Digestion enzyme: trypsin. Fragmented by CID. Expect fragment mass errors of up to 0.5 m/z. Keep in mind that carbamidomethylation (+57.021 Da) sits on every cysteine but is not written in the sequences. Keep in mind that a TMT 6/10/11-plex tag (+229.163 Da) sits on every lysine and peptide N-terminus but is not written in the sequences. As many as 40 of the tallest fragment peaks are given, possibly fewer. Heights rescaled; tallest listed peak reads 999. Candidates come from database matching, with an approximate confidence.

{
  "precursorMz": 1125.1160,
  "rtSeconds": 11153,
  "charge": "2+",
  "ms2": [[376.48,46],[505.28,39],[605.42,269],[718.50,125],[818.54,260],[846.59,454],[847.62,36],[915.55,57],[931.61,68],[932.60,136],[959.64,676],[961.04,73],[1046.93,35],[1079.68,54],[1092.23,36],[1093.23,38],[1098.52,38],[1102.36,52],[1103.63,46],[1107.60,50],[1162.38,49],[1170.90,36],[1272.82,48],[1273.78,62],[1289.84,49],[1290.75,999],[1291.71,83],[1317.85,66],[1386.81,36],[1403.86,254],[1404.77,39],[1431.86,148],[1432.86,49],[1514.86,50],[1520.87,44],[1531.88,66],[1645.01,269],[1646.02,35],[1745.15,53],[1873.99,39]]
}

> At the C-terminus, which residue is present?
K = lysine.

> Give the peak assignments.
mz,ion
376.48,y1
505.28,y2
605.42,b3
718.50,b4
818.54,y5
846.59,b5
847.62,b5 M+1
915.55,y6-NH3
931.61,a6
932.60,y6
959.64,b6
1079.68,y7
1170.90,b8
1272.82,y9-H2O
1273.78,y9-NH3
1289.84,a9
1290.75,y9
1291.71,y9 M+1
1317.85,b9
1386.81,y10-NH3
1403.86,y10
1404.77,y10 M+1
1431.86,b10
1432.86,b10 M+1
1514.86,y11-NH3
1531.88,y11
1645.01,y12
1646.02,y12 M+1
1745.15,b13
1873.99,b14

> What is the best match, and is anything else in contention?
IFDLQLPNFNPSEEK
Reliability: 0.99
Competing matches: none in contention

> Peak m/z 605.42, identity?
The annotation at m/z 605.42 is b3, which stands for the first 3 residues (IFD), charge 1+.

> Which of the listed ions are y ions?
y1, y2, y5, y6, y7, y9, y10, y11 and y12.